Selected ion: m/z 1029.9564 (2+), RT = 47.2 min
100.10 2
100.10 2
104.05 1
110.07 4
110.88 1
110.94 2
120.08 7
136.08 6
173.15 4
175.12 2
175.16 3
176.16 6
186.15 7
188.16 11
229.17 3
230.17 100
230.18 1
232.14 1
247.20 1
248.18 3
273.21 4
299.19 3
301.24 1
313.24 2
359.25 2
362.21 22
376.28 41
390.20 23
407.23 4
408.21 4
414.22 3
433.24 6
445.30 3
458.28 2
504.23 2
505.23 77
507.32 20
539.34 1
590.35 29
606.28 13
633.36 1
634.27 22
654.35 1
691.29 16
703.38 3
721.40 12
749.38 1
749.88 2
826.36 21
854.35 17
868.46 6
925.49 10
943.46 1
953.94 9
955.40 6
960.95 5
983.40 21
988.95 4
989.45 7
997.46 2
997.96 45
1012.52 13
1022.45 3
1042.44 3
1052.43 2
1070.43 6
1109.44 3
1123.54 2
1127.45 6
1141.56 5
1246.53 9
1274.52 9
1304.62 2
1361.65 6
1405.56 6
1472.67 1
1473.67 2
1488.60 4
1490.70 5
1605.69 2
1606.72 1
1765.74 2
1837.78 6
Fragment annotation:
- 230.17: tag ion
- 505.23: b_2+
- 997.96: prec-CH4SO++
- 376.28: y_1+
- 590.35: y_3-CH4SO+
- 390.20: b_1+
- 362.21: a_1+
- 634.27: b_3+
- 826.36: y_12-H2O++
- 983.40: b_6+
- 507.32: y_2+
- 854.35: b_5+
- 691.29: b_4+
- 1012.52: y_7-CH4SO+
- 606.28: a_3+
- 721.40: y_4-CH4SO+
- 925.49: y_6-CH4SO+
- 1246.53: a_9+
- 1274.52: b_9+
- 120.08: immonium F
- 1127.45: b_8+
- 1070.43: b_7+
- 1405.56: b_10+
- 1361.65: y_10-CH4SO+
- 136.08: immonium Y
- 955.40: a_6+
- 868.46: y_5-CH4SO+
- 1141.56: y_8-CH4SO+
- 1490.70: y_11-CH4SO+
- 1488.60: b_11-CH4SO+
- 1109.44: b_8-H2O+
- 1042.44: a_7+
- 359.25: y_1-NH3+
- 1304.62: y_9-CH4SO+
- 1052.43: b_7-H2O+
- 104.05: immonium M
- 654.35: y_3+
Matches:
1. [+229.1629]-C[+57.0215]DEGYESGFMM[+15.9949]MK[+229.1629], probability 0.98
Monoisotopic mass: 2057.8972 Da
Precursor error: +0.5 ppm
Share of listed intensity explained: 80%
Bond coverage: 12 of 12
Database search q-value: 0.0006
Organism: Mus musculus

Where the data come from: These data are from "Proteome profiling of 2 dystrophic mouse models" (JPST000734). organism=Mus musculus. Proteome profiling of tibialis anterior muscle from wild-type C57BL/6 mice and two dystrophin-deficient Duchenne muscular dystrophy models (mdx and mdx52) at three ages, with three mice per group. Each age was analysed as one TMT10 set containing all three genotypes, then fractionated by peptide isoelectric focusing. Recorded for this sample: strain: C57BL/6 background; material: tibialis anterior muscle; health: mixed: healthy and Duchenne muscular dystrophy models; multiplexed genotypes: wild type, mdx, mdx52 (3 mice each); fraction: IEF fraction 24. Protease used: trypsin. Data were collected with HCD fragmentation on Q Exactive.